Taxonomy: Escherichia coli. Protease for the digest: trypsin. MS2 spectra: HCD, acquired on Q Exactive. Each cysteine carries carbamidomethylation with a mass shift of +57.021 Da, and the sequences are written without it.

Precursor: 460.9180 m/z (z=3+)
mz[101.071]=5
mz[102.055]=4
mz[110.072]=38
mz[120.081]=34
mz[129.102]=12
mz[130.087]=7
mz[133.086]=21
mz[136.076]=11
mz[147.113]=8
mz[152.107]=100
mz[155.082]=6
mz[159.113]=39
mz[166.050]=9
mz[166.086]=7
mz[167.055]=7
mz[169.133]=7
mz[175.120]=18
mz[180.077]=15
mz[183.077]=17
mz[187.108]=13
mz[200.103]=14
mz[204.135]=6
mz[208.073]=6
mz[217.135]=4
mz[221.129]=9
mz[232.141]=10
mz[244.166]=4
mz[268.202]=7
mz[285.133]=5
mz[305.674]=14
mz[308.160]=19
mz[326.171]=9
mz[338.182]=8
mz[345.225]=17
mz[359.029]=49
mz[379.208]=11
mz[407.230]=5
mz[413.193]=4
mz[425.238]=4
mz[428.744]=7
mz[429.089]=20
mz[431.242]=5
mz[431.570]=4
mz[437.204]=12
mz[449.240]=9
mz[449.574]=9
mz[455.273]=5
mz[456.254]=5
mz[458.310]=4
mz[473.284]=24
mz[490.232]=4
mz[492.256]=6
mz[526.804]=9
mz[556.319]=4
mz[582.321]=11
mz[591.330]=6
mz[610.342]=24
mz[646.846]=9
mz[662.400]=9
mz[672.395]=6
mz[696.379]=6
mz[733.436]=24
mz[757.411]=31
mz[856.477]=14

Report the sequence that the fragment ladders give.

Precursor: m/z 460.9180; charge: 3+; neutral mass: 1379.732 Da.

The y ladder begins at 19.018 (water plus a proton) and is read from the C-terminus:
y1 175.120: +156.102 = R
y2 232.141: +57.021 = G
y3 345.225: +113.084 = L/I
y4 473.284: +128.059 = Q
y5 610.342: +137.058 = H
y6 757.411: +147.069 = F
y7 856.477: +99.066 = V
Going from the last y ion to the whole peptide (MH+): 524.26 = a gap that this step does not resolve

The steps fix (524.26 Da)VFHQLGR, where a mass stands for residues that they leave open. L is written for L/I.

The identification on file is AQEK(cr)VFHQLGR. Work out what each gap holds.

AQEK(cr) weighs 524.259, for the gap of 524.26.
Calculated mass 1379.731 Da; observed 1379.732 Da.

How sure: 0.99
Assignments: {"175.120": "y1", "232.141": "y2", "345.225": "y3", "473.284": "y4", "610.342": "y5", "305.674": "y5++", "757.411": "y6", "379.208": "y6++", "856.477": "y7", "428.744": "y7++", "526.804": "y8++", "591.330": "y9++", "200.103": "b2", "455.273": "y4-H2O", "456.254": "y4-NH3", "582.321": "y9-H2O++", "646.846": "y10-NH3++", "183.077": "b2-NH3", "407.230": "int EK(cr)V-H2O", "413.193": "int FHQ", "425.238": "int EK(cr)V", "101.071": "immonium Q", "102.055": "immonium E", "110.072": "immonium H", "120.081": "immonium F"}